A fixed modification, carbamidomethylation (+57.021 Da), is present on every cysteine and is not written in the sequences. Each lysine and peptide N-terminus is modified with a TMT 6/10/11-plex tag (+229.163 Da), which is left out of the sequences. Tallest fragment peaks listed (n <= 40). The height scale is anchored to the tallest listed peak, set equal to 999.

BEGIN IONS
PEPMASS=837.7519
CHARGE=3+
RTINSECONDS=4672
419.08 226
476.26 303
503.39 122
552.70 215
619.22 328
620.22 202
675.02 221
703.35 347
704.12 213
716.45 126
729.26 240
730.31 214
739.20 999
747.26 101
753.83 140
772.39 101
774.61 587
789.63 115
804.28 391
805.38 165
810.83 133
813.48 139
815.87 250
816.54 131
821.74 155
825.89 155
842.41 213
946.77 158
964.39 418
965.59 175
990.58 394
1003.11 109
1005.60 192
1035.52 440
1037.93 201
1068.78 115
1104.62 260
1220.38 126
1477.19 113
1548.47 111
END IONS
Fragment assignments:
m/z 419.08: y3 +EDR
m/z 619.22: y5 +SL
m/z 747.26: y6 +Q
m/z 804.28: y7 +G
m/z 964.39: y8 +C
m/z 1035.52: y9 +A
m/z 753.83: y14(2+)
m/z 476.26: b2 +FV
m/z 842.41: b6
m/z 1005.60: b7 +Y
m/z 503.39: b7(2+)
m/z 1104.62: b8 +V
m/z 675.02: b10(2+) +DE
m/z 703.35: b11(2+) +G
m/z 739.20: b12(2+) +A
m/z 774.61: b13(2+) +A
m/z 946.77: b16(2+) +CGQ
m/z 990.58: b17(2+) +S
m/z 1037.93: b18-H2O(2+)
m/z 729.26: y6-H2O or b5
m/z 805.38: y7 isotope
Likeliest peptide: FVPGVIYVDEGAACGQSLEDR, very strong
Mods: only the fixed ones; Matched intensity: 69%; Cleavages seen: 13 of 20; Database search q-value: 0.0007; Source protein: Cytoplasmic tRNA 2-thiolation protein 2 (Ctu2, Q3U308); Position in protein: 106-126; Precursor neutral mass: 2510.234 Da; Order not fixed by the main ion series: F1-V2, P3-I6, D9-E10, E19-R21

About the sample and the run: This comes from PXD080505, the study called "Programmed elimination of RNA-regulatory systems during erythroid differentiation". The study covers Homo sapiens and Mus musculus. The sample: material: sorted blood reticulocytes; method: TMT multiplexed, SPS-MS3 with FAIMS; fraction: BPRP fraction 06. Enzymatic digestion was performed using trypsin. Fragmentation technique: CID. MS2 resolution: low (0.5 m/z tolerance).